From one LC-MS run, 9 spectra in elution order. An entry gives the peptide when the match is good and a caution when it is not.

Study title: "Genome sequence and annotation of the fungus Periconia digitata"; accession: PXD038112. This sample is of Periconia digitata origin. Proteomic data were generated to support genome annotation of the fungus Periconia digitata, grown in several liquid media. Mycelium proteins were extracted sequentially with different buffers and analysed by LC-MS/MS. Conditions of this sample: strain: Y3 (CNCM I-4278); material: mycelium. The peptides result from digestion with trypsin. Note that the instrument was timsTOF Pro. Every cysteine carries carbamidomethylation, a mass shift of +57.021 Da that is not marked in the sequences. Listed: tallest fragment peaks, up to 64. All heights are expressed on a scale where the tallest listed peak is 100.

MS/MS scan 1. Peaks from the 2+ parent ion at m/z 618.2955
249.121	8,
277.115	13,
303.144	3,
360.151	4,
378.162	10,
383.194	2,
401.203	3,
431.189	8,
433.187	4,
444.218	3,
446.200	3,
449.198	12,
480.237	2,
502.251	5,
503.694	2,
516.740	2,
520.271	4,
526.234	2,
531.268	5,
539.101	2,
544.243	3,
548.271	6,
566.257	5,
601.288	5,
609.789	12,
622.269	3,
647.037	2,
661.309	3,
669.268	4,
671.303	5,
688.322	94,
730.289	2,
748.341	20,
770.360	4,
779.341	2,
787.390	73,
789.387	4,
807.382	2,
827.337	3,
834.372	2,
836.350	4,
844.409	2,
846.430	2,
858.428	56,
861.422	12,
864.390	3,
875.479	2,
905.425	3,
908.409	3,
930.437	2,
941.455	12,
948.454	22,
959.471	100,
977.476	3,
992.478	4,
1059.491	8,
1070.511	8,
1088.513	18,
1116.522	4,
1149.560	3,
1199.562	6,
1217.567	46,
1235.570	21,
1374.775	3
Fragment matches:
249.121: a2
277.115: b2
360.151: b3-H2O
378.162: b3
401.203: internal ETAV
431.189: b4-H2O
449.198: b4
480.237: y10(2+)
502.251: y5
520.271: a5
548.271: b5
601.288: b6-H2O
609.789: parent-NH3(2+)
671.303: y7-NH3
688.322: y7
770.360: y8-NH3
787.390: y8
858.428: y9
941.455: y10-H2O
959.471: y10
1070.511: y11-H2O
1088.513: y11
Possible sequences:
1. FETAVADNGSPK (prob. 90%)
Calculated mass: 1234.5830 Da
Precursor error: -5.3 ppm
Share of listed intensity explained: 66%
Taxon: Periconia digitata

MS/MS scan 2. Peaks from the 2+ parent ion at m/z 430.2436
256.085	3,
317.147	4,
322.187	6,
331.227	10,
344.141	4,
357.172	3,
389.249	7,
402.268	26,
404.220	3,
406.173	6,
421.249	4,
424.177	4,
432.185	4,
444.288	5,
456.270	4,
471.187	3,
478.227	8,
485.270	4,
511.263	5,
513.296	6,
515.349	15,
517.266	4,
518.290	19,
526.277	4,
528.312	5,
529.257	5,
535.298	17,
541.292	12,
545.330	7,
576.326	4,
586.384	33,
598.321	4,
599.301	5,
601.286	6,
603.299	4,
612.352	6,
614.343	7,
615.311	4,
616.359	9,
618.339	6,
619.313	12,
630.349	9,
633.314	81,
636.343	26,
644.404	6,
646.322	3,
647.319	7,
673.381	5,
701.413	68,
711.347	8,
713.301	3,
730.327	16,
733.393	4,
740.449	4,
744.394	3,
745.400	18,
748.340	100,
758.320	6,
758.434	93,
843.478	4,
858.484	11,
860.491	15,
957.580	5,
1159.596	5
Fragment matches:
331.227: y3
357.172: internal GDAI
402.268: y4
515.349: y5
529.257: b6
586.384: y6
701.413: y7
758.434: y8
Possible sequences:
1. TGDAIAIAK (prob. 99%)
Calculated mass: 858.4811 Da
Precursor error: -9.8 ppm
Share of listed intensity explained: 31%
Taxon: Periconia digitata

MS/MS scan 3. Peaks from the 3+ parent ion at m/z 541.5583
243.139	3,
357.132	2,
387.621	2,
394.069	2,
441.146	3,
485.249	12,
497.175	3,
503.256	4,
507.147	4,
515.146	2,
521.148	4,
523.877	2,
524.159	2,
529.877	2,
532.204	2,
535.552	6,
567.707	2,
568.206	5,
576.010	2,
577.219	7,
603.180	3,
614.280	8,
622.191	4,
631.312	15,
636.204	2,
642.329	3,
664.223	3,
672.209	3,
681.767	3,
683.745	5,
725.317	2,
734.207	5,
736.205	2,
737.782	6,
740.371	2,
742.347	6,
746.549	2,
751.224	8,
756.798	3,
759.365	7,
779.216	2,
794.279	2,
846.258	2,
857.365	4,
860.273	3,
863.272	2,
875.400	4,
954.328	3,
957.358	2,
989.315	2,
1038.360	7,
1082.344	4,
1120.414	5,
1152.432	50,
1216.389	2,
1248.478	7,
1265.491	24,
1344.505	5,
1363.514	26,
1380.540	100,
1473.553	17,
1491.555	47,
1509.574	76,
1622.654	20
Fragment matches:
485.249: y4-H2O
503.256: y4
535.552: parent-H2O(3+)
567.707: y9-H2O(2+)
568.206: y9-NH3(2+)
614.280: y5-NH3
631.312: y5
681.767: y11-H2O(2+)
742.347: y6-NH3
759.365: y6
779.216: internal PQD[Cation:Fe]QQE
1038.360: y8-NH3
1120.414: b9
1152.432: y9
1248.478: y10-NH3
1265.491: y10
1363.514: y11-NH3
1380.540: y11
1491.555: y12-H2O
1509.574: y12
1622.654: parent
Possible sequences:
1. IEDLPQDQQEQAR with an iron(III) ion in place of three protons (+52.911 Da) (unlocalised) (prob. 90%)
Taxon: Periconia digitata

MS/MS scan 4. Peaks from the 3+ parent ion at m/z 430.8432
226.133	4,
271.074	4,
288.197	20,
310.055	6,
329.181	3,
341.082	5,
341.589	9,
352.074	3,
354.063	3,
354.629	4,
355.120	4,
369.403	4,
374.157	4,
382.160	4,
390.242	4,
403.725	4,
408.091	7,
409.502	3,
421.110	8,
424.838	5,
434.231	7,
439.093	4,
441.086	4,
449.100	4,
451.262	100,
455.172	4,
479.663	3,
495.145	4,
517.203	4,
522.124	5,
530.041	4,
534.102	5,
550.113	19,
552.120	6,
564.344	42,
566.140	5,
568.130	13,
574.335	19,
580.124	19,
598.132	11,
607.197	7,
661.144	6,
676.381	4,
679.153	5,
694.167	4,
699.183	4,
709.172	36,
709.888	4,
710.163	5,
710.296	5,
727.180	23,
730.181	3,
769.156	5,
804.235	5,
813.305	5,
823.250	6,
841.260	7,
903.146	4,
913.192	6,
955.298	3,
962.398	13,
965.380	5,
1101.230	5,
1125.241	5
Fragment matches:
226.133: y3(2+)
288.197: y2
424.838: parent-H2O(3+)
434.231: y3-NH3
451.262: y3
517.203: y8(2+)
564.344: y4
580.124: b5-H2O
598.132: b5
709.172: b6-H2O
727.180: b6
962.398: y7
Possible sequences:
1. EQASEELYIR with an iron(III) ion in place of three protons (+52.911 Da) (unlocalised) (prob. 85%)
Taxon: Periconia digitata

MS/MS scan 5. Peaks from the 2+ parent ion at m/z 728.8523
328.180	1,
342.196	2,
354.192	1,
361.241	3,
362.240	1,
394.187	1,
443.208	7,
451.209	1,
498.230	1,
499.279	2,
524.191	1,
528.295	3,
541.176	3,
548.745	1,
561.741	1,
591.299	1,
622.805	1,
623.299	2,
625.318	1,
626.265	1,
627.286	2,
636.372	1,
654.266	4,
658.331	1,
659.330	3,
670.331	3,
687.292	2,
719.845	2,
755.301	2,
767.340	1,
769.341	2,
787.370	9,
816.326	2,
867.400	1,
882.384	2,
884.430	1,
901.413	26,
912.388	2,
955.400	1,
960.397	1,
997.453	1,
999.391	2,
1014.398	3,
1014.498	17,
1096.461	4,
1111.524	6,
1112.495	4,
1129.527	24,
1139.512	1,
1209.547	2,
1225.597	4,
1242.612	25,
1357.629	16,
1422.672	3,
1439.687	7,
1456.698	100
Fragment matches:
328.180: b3
361.241: y3
394.187: y6(2+)
443.208: b4
451.209: y7(2+)
541.176: internal NECH
548.745: b9(2+)
658.331: y5
670.331: b6
719.845: parent-H2O(2+)
787.370: y6
901.413: y7
997.453: y8-NH3
1014.498: y8
1096.461: b9
1111.524: y9-H2O
1112.495: y9-NH3
1129.527: y9
1209.547: b10
1225.597: y10-NH3
1242.612: y10
1357.629: y11
1456.698: parent
Possible sequences:
1. VDIDLNECHLTK (prob. 99%)
Calculated mass: 1455.7028 Da
Precursor error: -8.7 ppm
Share of listed intensity explained: 80%
Taxon: Periconia digitata

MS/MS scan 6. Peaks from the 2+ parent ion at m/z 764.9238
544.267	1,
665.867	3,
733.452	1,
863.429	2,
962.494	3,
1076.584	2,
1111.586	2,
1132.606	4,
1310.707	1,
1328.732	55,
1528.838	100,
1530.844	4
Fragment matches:
544.267: y5
863.429: y7
962.494: y8
1132.606: y10
1310.707: y12-H2O
1328.732: y12
1528.838: parent
Possible sequences:
1. SIPVGIVYRPNDAK (prob. 90%)
Calculated mass: 1527.8409 Da
Precursor error: -5.2 ppm
Share of listed intensity explained: 94%
Taxon: Periconia digitata

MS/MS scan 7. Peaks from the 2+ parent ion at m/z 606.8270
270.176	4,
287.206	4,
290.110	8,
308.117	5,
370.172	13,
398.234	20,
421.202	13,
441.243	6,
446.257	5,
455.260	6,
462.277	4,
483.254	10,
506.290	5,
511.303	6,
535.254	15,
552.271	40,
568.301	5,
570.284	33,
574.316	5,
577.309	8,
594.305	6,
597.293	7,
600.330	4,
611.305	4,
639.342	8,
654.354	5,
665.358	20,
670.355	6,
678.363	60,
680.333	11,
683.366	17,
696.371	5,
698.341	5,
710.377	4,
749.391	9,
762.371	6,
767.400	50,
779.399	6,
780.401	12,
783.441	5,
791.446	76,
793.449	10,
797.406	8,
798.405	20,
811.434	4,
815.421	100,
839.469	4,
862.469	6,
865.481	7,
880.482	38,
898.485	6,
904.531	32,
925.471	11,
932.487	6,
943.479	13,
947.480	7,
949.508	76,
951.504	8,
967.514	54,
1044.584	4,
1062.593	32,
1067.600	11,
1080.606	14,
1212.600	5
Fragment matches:
290.110: b3-H2O
308.117: b3
421.202: b4
577.309: y5
678.363: y6
791.446: y7
904.531: y8
1067.600: y9
Possible sequences:
1. GSYLITDTITK at M+1 (prob. 99%)
Calculated mass: 1210.6445 Da
Share of listed intensity explained: 21%
Taxon: Periconia digitata

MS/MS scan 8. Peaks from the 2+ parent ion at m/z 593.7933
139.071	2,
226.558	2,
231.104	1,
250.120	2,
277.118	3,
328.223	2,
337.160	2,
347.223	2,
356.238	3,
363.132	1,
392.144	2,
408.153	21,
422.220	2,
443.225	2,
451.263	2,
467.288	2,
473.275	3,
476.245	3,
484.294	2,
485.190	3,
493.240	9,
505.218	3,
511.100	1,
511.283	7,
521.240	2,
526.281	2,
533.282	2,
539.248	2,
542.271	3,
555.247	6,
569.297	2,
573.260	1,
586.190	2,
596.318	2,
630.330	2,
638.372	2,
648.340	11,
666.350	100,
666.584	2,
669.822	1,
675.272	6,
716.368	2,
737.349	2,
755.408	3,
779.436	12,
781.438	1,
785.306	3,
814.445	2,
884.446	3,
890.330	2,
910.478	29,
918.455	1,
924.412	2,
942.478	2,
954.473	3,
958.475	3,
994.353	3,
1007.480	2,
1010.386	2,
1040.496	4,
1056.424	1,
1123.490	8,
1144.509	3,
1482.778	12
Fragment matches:
277.118: b2
337.160: y3-H2O
408.153: b3
511.283: internal PTIQA
521.240: b4
569.297: y5
648.340: y6-H2O
666.350: y6
779.436: y7
910.478: y8
942.478: b8-H2O
Possible sequences:
1. FEMLPTIQAH (prob. 75%)

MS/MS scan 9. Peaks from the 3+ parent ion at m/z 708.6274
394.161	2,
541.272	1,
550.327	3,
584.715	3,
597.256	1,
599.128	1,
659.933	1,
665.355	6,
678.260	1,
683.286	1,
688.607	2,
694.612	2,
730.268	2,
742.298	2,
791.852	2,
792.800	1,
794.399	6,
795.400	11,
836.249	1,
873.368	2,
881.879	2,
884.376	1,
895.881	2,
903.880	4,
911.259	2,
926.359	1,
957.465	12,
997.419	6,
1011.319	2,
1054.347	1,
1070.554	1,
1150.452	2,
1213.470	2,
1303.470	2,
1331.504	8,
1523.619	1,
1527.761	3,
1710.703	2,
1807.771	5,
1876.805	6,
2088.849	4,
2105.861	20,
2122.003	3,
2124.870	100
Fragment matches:
550.327: y4
665.355: y5
794.399: y6
903.880: y15(2+)
957.465: y7
1054.347: b10
1070.554: y8
1527.761: y13
Possible sequences:
1. MDAPEPTGTTLYEDIYVR, carrying an iron(III) ion in place of three protons (+52.911 Da) at an undetermined site (prob. 40%)